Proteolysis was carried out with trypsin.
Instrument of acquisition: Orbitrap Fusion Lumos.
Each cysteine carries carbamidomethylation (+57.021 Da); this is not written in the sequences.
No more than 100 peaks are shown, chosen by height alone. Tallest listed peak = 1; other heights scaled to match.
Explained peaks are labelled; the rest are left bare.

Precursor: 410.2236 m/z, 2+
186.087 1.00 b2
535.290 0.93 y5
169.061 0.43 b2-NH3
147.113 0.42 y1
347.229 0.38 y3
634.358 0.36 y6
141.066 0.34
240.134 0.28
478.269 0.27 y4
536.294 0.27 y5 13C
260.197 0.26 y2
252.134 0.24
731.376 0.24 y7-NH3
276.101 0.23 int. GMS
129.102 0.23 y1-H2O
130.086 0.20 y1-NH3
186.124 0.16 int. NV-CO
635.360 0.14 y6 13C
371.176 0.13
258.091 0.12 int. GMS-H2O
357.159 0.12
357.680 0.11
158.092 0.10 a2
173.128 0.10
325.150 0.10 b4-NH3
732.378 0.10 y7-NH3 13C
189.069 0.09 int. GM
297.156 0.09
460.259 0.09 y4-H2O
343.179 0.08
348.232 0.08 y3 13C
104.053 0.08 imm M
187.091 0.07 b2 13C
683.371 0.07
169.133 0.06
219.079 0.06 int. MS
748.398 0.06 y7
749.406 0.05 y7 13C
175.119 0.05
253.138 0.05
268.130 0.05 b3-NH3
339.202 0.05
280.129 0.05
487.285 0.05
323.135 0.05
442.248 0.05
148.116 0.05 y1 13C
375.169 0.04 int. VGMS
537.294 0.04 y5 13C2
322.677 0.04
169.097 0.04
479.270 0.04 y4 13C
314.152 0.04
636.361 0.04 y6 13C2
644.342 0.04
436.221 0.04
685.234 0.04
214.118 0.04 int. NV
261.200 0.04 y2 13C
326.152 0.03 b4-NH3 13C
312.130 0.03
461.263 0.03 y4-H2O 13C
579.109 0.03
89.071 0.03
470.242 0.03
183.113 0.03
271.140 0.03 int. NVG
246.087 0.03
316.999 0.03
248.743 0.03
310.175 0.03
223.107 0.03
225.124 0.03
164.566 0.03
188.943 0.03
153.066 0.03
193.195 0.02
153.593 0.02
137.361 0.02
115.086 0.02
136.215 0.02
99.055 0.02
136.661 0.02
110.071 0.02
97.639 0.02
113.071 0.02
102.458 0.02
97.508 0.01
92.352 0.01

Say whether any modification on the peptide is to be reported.
No, nothing to report.

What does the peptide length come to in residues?
8 residues in total.

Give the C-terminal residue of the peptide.
K, that is, lysine.

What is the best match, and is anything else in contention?
1. ANVGMSIK: near certain, 99%

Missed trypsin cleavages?
There are none.

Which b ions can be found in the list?
b2.